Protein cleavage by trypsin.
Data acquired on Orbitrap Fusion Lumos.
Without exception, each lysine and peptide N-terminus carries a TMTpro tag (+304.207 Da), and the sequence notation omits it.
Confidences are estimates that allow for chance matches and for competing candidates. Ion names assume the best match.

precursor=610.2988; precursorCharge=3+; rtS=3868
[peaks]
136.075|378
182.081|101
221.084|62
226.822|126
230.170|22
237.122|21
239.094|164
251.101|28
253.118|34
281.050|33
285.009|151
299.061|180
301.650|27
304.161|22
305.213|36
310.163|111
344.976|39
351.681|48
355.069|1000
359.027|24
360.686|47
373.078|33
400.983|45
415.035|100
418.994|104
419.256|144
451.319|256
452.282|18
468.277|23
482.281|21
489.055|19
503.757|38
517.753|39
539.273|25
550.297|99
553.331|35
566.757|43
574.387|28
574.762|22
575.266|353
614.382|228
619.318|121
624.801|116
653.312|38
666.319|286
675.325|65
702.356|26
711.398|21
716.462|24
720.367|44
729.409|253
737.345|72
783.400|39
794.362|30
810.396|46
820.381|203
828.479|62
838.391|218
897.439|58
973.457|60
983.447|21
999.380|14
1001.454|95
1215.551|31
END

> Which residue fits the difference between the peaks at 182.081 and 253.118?
The distance between the peaks is 71.037, which fits the residue mass of alanine (A), 71.037.

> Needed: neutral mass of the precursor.
1827.875 Da; that is (m/z − 1.00728) times 3.

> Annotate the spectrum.
136.08 is imm Y, 575.27 is b6++, 666.32 is b8-H2O++, 624.80 is b7++, 182.08 is y1, 675.33 is b8++, 897.44 is b4, 566.76 is b6-NH3++, 783.40 is b3, 517.75 is b5++, 305.21 is cleaved tag, 253.12 is y2, 468.28 is b1

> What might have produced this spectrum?
YWENHDVTVQAY (confidence 0.99)